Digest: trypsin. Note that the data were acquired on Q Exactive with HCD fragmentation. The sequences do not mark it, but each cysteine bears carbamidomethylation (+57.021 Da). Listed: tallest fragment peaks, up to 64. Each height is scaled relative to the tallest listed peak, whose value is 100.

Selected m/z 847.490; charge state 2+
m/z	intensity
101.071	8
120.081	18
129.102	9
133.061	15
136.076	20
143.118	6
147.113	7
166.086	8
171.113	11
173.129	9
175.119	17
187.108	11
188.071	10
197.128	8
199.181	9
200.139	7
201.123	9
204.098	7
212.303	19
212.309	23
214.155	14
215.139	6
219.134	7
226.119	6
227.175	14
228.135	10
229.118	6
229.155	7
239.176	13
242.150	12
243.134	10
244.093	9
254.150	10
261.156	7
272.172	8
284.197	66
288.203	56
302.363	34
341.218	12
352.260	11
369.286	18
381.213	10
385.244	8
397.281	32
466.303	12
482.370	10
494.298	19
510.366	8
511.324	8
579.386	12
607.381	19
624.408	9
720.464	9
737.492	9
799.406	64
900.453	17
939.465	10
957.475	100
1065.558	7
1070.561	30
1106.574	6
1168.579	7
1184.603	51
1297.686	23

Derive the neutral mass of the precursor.
From (m/z − 1.00728) × 2 we get 1692.965 Da.

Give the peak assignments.
  175.119 y1+
  288.203 y2+
  799.406 y7+
  900.453 y8+
  957.475 y9+
  1070.561 y10+
  1184.603 y11+
  1297.686 y12+
  171.113 b2+
  284.197 b3+
  397.281 b4+
  510.366 b5+
  624.408 b6+
  737.492 b7+
  939.465 y9-H2O+
  607.381 b6-NH3+
  720.464 b7-NH3+
  143.118 a2+
  369.286 a4+
  482.370 a5+
  199.181 internal-LL-CO
  200.139 internal-LN-CO
  201.123 internal-DI-CO
  227.175 internal-LL
  228.135 internal-LN
  229.118 internal-DI
  341.218 internal-LLN

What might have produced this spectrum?
GLLLLNLGTPNNADIR (good)

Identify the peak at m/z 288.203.
That's y2+ at m/z 288.203, in other words the last 2 residues (IR), charge 1+.

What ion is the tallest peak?
m/z 957.475, ion y9+, the last 9 residues (GTPNNADIR), charge 1+.